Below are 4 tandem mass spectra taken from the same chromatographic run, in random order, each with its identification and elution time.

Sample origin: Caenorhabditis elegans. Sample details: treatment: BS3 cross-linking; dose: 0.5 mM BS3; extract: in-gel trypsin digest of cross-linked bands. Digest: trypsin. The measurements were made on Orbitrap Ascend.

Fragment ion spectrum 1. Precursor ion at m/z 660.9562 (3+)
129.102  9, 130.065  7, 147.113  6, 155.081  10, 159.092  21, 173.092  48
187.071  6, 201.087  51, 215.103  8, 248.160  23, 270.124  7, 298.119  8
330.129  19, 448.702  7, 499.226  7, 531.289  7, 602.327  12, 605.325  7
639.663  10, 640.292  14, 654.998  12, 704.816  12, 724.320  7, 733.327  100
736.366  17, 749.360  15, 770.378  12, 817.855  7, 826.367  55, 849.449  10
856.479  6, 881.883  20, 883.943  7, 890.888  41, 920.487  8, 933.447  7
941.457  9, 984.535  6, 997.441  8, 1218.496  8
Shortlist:
1. AEEWGEDDEAIMKNDTK (prob. 0.99)
Matched peaks:
y(13)(2+)	733.327
y(14)(2+)	826.367
b(2)	201.087
a(2)	173.092
y(15)(2+)	890.888
y(2)	248.160
immonium W	159.092
y(15)-H2O(2+)	881.883
b(3)	330.129
y(6)	736.366
y(11)(2+)	640.292
y(12)(2+)	704.816
y(7)	849.449
y(1)-H2O	129.102
y(8)	920.487
y(14)-NH3(2+)	817.855
y(5)	605.325
y(13)-H2O(2+)	724.320
int GE	187.071
y(1)	147.113
Likely also present: VDELKGTLQTM[Oxidation]M[Oxidation]AENIR (3+, m/z 660.99): b(2) 215.103, y(4) 531.289, y(5) 602.327, y(6) 749.360, b(8) 856.479, b(9) 984.535, y(8) 997.441
tR = 36.5 min

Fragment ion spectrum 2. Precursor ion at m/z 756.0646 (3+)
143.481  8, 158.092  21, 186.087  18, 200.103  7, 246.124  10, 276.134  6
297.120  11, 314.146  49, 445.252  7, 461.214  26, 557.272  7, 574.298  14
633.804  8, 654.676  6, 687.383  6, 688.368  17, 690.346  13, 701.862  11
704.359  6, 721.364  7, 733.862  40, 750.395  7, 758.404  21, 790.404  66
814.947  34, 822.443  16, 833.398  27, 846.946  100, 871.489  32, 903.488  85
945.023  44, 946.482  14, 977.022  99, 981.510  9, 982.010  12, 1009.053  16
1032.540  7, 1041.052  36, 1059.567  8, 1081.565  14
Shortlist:
1. NAQFIIISLRNQM[Oxidation]FEVGNR (prob. 0.99)
Matched peaks:
b(14)(2+)	846.946
y(16)(2+)	977.022
y(15)(2+)	903.488
y(13)(2+)	790.404
b(3)	314.146
y(16)-CH4SO(2+)	945.023
y(12)(2+)	733.862
y(17)(2+)	1041.052
y(15)-CH4SO(2+)	871.489
b(4)	461.214
a(2)	158.092
y(13)-CH4SO(2+)	758.404
b(2)	186.087
y(17)-CH4SO(2+)	1009.053
b(5)	574.298
y(11)(2+)	690.346
y(12)-CH4SO(2+)	701.862
b(3)-NH3	297.120
y(10)(2+)	633.804
b(5)-NH3	557.272
prec-NH3(3+)	750.395
y(4)	445.252
int AQ	200.103
y(6)	721.364
y(17)-NH3(2+)	1032.540
b(6)	687.383
int QF	276.134
tR = 59.1 min

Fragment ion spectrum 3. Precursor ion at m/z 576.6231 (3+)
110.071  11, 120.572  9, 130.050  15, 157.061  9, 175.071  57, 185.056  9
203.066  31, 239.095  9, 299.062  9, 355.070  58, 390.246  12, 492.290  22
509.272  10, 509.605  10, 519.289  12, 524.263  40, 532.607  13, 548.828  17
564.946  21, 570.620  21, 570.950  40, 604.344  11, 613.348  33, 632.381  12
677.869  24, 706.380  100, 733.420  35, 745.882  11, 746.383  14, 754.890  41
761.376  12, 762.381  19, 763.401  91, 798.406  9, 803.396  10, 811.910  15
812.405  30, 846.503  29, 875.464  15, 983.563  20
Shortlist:
1. DSNGEEIHLTLESRK (prob. 0.99)
Matched peaks:
y(12)(2+)	706.380
y(13)(2+)	763.401
a(2)	175.071
y(13)-NH3(2+)	754.890
prec-NH3(3+)	570.950
y(6)	733.420
y(10)(2+)	613.348
b(2)	203.066
y(7)	846.503
y(11)(2+)	677.869
y(8)(2+)	492.290
prec-H2O(3+)	570.620
y(8)	983.563
y(9)(2+)	548.828
y(4)	519.289
y(3)	390.246
y(10)-H2O(2+)	604.344
immonium H	110.071
y(13)(3+)+i	509.605
y(13)(3+)	509.272
b(2)-H2O	185.056
y(14)-NH3(2+)	798.406
tR = 34.5 min

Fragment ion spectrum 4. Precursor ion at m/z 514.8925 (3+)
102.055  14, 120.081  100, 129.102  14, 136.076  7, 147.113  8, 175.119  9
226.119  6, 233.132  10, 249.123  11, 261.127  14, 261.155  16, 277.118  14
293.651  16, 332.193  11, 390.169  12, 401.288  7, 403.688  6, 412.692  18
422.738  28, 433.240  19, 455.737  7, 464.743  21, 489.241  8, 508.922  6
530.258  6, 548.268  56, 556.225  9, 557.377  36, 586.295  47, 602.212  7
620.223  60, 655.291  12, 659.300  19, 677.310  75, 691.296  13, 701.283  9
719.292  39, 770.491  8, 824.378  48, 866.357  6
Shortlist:
1. M[Oxidation]LEDDVFEDTANK (prob. 0.99)
Matched peaks:
immonium F	120.081
y(6)	677.310
b(5)	620.223
y(5)	548.268
y(7)	824.378
b(6)	719.292
y(6)-H2O	659.300
y(4)	433.240
y(7)(2+)	412.692
y(2)	261.155
int FE	277.118
y(1)-H2O	129.102
immonium E	102.055
b(2)	261.127
a(6)	691.296
b(6)-CH4SO	655.291
b(3)	390.169
int FE-CO	249.123
y(3)	332.193
a(2)	233.132
b(5)-CH4SO	556.225
b(6)-H2O	701.283
y(1)	147.113
b(5)-H2O	602.212
b(7)	866.357
y(7)-H2O(2+)	403.688
y(5)-H2O	530.258
tR = 38.0 min